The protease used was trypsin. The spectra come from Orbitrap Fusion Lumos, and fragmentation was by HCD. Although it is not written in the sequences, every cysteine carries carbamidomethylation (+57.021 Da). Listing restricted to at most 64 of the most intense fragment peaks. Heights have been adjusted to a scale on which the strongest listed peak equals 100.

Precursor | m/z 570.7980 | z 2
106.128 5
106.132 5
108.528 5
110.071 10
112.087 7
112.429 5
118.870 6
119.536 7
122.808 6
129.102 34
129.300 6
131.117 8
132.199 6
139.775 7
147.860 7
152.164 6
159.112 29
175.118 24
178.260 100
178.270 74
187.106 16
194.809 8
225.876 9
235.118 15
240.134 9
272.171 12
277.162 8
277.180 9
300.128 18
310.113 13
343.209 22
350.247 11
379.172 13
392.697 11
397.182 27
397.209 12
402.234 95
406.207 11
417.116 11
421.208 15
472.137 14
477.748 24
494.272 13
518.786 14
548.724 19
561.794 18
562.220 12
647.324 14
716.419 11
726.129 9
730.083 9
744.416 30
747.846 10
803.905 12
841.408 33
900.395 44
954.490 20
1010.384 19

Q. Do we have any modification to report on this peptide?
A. No, none.

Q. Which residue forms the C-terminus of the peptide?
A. Serine [S].

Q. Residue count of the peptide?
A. The peptide is 11 residues long.

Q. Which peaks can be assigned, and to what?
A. 300.13: y3, 397.18: y4, 647.32: y6, 392.70: y7++, 841.41: y8, 421.21: y8++, 954.49: y9, 477.75: y9++, 187.11: b2, 494.27: b5, 744.42: b7, 379.17: y4-H2O, 159.11: a2, 716.42: a7, 561.79: p-H2O++, 110.07: H immonium

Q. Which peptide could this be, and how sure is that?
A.
1) SVIGHLHPHGS [firm]

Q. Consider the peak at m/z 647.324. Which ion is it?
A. Identity of m/z 647.324: y6 - the last 6 residues (LHPHGS), charge 1+.

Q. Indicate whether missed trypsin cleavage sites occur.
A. None were missed.

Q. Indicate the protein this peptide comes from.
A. Isocitrate dehydrogenase [NAD] subunit, mitochondrial (IDH3B, A0A2I3MNR4, Papio anubis), residues 375 to 385.